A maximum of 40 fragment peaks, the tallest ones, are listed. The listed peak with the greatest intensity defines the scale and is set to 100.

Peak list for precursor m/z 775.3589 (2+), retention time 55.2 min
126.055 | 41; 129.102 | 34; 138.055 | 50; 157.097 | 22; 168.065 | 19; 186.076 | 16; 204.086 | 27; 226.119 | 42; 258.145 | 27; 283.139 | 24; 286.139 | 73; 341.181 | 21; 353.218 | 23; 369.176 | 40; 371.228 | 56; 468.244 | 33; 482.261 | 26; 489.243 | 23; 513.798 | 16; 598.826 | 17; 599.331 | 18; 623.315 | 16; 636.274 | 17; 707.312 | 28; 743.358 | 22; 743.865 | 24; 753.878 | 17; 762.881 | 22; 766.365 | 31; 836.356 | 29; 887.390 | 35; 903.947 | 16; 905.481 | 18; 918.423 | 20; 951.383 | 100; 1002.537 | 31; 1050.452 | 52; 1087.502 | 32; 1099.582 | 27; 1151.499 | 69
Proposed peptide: LDGLTVDEAM(ox)NNNK - 99%
Molecular formula: C62H104N18O26S
Theoretical neutral mass: 1548.7090 Da
Error: -3.7 ppm
Explained intensity: 52%
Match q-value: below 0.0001
Neutral mass: 1548.703 Da
Order not fixed by the main ion series: L1-G3, N11-K14
Peaks accounted for: y8 (951.383), b3 (286.139), y10 (1151.499), internal GLTV (371.228), y9 (1050.452), y8-CH4SO (887.390), y1-H2O (129.102), y10-CH4SO (1087.502), y7 (836.356), y6 (707.312), a3 (258.145), b5-H2O (482.261), p-CH4SO^2 M+1 (743.865), y4 (489.243), p-CH4SO^2 (743.358), y5 (636.274)

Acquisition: Sample details: organism: human gut microbiota; material: fecal microbes (stool). Proteolytic enzyme: trypsin. Instrument: Orbitrap Fusion; fragmentation: HCD.